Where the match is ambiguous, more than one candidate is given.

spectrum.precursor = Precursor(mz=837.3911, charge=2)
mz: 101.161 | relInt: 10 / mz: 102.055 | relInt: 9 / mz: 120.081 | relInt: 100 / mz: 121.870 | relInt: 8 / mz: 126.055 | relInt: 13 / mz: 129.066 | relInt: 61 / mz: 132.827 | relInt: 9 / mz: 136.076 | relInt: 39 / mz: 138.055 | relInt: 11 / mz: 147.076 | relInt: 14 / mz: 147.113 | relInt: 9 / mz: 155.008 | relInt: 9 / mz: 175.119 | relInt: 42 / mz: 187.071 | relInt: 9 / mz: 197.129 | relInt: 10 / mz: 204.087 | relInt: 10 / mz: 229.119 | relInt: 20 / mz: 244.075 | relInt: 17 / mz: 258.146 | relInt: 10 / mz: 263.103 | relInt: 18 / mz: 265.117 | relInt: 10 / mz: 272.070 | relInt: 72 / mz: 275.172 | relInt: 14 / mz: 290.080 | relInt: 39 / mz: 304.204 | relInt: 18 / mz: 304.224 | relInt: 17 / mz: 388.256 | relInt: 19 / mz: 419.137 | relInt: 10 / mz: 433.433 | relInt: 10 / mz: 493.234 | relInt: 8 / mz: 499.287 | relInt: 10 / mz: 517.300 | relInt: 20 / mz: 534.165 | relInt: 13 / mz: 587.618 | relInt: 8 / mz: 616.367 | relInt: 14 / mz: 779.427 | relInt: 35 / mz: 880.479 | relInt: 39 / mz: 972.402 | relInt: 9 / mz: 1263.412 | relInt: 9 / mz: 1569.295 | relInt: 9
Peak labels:
| m/z | ion |
|---|---|
| 120.081 | F immonium |
| 272.070 | b2-H2O |
| 880.479 | y7 |
| 290.080 | b2 |
| 136.076 | Y immonium |
| 779.427 | y6 |
| 517.300 | y4 |
| 229.119 | internal-VE |
| 388.256 | y3 |
| 263.103 | internal-FD |
| 616.367 | y5 |
| 275.172 | y2 |
| 534.165 | b4-H2O |
| 265.117 | internal-TY |
| 419.137 | b3-H2O |
| 499.287 | y4-H2O |
| 258.146 | y2-NH3 |
| 147.113 | y1 |
| 102.055 | a1 |
First choice: EC(+57.02)FDEITYVELQK [99%]
Calculated mass: 1672.7654 Da | Mass error: +1.3 ppm | Backbone bonds with an ion: 8 of 12 | Protein match: Heterogeneous nuclear ribonucleoprotein U (HNRNPU, Q00839) | Precursor neutral mass: 1672.768 Da | Peptide ends: one end was not made by the enzyme

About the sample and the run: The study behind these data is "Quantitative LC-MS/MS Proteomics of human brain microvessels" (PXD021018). Sample: Homo sapiens. Experimental condition: material: brain microvessels; extract: tryptic peptides (FASP). Proteolysis was carried out with trypsin. How were the spectra acquired? On Q Exactive HF, using HCD.